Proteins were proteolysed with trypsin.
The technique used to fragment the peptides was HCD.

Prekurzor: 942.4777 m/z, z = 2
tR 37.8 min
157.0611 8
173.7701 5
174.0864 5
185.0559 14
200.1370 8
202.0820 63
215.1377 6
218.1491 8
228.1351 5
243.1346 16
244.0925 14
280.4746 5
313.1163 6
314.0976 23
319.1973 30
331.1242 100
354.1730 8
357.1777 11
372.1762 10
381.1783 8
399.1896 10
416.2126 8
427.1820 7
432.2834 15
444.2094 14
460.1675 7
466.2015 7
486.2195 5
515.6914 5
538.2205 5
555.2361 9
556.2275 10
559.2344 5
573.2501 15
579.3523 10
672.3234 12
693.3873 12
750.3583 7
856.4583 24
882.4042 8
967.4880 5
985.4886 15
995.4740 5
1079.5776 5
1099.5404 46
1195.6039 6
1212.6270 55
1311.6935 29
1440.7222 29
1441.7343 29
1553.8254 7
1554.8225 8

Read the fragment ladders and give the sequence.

At charge 2+, a precursor m/z of 942.4777 gives a neutral mass of 1882.941 Da.

y series, C-terminal residue first, counted from water plus a proton (19.018):
y2 218.1491: +199.1313 = perhaps A + K (order unknown)
y3 319.1973: +101.0482 = T
y4 432.2834: +113.0861 = L/I
y5 579.3523: +147.0689 = F
y6 693.3873: +114.0350 = N
y7 856.4583: +163.0710 = Y
y8 985.4886: +129.0303 = E
y9 1099.5404: +114.0518 = N
y10 1212.6270: +113.0866 = L/I
y11 1311.6935: +99.0665 = V
y12 1440.7222: +129.0287 = E
y13 1553.8254: +113.1032 = L/I
Difference between MH+ and the last y ion: 330.12 = a stretch that the mass alone does not identify

Take a proton (1.007) as the start and read the b series from the N-terminus:
b2 202.0820: +201.0747 = perhaps N + S (order unknown)
b3 331.1242: +129.0422 = E
b4 444.2094: +113.0852 = L/I
b5 573.2501: +129.0407 = E
b6 672.3234: +99.0733 = V

From these steps alone: <201.0747>ELEVLNEYNFLT<199.1313>. L stands for leucine or isoleucine, which have the same mass.

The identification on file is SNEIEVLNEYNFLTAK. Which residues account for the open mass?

SN weighs 201.075, for the gap of 201.0747.
AK weighs 199.132, for the gap of 199.1313.
Whole peptide: calculated 1882.931 Da, measured 1882.941.

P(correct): 0.99
Explained peaks:
mz,ion
331.1242,b3+
202.0820,b2+
1212.6270,y10+
1099.5404,y9+
319.1973,y3+
1311.6935,y11+
1441.7343,y12+ isotope
1440.7222,y12+
856.4583,y7+
314.0976,b3-NH3+
243.1346,int EI
573.2501,b5+
432.2834,y4+
985.4886,y8+
185.0559,b2-NH3+
244.0925,int NE
444.2094,b4+
672.3234,b6+
693.3873,y6+
357.1777,int NEI
556.2275,b5-NH3+
372.1762,int EIE
579.3523,y5+
555.2361,b5-H2O+
882.4042,b8-NH3+
1554.8225,y13+ isotope
218.1491,y2+
416.2126,a4+
200.1370,y2-H2O+
427.1820,b4-NH3+
1553.8254,y13+
215.1377,int LT
1195.6039,y10-NH3+
313.1163,b3-H2O+
967.4880,y8-H2O+
174.0864,a2+
228.1351,int LN
486.2195,int NEIE